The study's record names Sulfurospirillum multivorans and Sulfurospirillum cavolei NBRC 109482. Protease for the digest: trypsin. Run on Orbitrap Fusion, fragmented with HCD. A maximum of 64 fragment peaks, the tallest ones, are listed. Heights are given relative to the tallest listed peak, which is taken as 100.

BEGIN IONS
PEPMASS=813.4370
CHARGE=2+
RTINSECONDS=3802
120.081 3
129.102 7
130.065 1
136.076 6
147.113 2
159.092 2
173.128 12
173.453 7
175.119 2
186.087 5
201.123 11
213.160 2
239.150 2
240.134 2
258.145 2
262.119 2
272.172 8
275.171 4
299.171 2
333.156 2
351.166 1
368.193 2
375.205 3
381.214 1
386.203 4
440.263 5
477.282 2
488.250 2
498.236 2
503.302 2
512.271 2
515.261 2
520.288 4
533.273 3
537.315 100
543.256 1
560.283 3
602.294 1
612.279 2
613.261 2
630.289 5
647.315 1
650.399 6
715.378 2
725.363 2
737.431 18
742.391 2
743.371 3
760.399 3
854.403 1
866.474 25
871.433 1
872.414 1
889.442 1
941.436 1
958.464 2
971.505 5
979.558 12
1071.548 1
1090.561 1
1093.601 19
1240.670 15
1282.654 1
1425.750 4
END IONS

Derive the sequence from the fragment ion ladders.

In neutral form, the 2+ precursor at m/z 813.4370 has a mass of 1624.859 Da.

y ladder from the C-terminus, baseline water + proton = 19.018:
y1 175.119: +156.101 = R
y2 272.172: +97.053 = P
y4 440.263: +168.091 = tentatively A + P, order unknown
y5 537.315: +97.052 = P
y6 650.399: +113.084 = L/I
y7 737.431: +87.032 = S
y8 866.474: +129.043 = E
y9 979.558: +113.084 = L/I
y10 1093.601: +114.043 = N
y11 1240.670: +147.069 = F
y13 1425.750: +185.080 = tentatively A + N, or G + Q, order unknown
The whole peptide (MH+) lies 200.12 above the last y ion, matching tentatively L/I + S, or T + V, order unknown

b ions, from the N-terminus, starting at a proton (1.007):
b2 201.123: +200.116 = tentatively L/I + S, or T + V, order unknown
b3 258.145: +57.022 = G
b4 386.203: +128.058 = Q
b5 533.273: +147.070 = F
b6 647.315: +114.042 = N
b7 760.399: +113.084 = L/I
b8 889.442: +129.043 = E

Reading, N- to C-terminus: {200.116}GQFNLESLP{168.091}PR (unresolved stretches are given as masses). Any L could be I.

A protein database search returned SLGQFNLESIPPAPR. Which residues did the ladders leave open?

200.116: SL, 200.116 by calculation
168.091: PA, 168.090 by calculation
Peptide mass: 1624.857 Da (calculated).

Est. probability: 99%
Peak assignments: y1 at 175.119, y2 at 272.172, y4 at 440.263, y5 at 537.315, y6 at 650.399, y7 at 737.431, y8 at 866.474, y9 at 979.558, y10 at 1093.601, y11 at 1240.670, y13 at 1425.750, b2 at 201.123, b3 at 258.145, b4 at 386.203, b5 at 533.273, b6 at 647.315, b7 at 760.399, b8 at 889.442, y5-NH3 at 520.288, b3-H2O at 240.134, b4-H2O at 368.193, b5-H2O at 515.261, b6-NH3 at 630.289, b7-H2O at 742.391, b7-NH3 at 743.371, b8-H2O at 871.433, b8-NH3 at 872.414, b9-H2O at 958.464, b10-H2O at 1071.548, a2 at 173.128, int. GQ at 186.087, int. FN at 262.119, int. LGQ at 299.171, int. GQF at 333.156, int. FNL at 375.205, imm. F at 120.081